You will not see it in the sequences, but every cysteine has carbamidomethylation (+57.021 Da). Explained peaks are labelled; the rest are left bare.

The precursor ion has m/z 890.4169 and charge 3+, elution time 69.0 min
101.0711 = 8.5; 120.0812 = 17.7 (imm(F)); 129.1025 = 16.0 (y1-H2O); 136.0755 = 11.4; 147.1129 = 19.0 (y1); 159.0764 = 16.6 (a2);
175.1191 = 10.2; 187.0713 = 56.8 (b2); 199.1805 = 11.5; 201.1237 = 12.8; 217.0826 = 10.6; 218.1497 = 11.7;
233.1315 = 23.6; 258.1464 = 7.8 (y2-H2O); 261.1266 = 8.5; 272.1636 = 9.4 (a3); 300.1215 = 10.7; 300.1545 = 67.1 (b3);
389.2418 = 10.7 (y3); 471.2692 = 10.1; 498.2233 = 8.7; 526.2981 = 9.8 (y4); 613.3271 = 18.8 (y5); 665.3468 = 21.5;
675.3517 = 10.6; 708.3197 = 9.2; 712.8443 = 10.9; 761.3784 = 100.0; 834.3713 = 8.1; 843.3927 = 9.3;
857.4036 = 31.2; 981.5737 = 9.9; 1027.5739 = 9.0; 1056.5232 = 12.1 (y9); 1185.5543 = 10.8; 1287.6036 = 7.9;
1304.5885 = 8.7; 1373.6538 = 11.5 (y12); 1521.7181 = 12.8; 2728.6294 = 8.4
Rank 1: DALLSETAFSM(ox)NSTEENSLSHLEK
Probability: 90%
Other contenders: n/a
Formula: C111H177N29O45S
Calculated monoisotopic mass: 2668.2174 Da
Precursor error: +4.3 ppm
Bonds covered: 8 of 23
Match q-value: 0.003
Source protein: Golgin subfamily B member 1 (GOLGB1, Q14789)
Position in protein: 2782-2805
Measured neutral mass: 2668.229 Da

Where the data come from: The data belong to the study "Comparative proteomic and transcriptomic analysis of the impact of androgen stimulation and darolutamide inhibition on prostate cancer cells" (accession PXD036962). The sample was obtained from Homo sapiens. The sample: strain: VCaP; material: prostate cancer cell line. The protease here was trypsin. Tandem mass spectra were obtained on Q Exactive Plus by means of HCD fragmentation.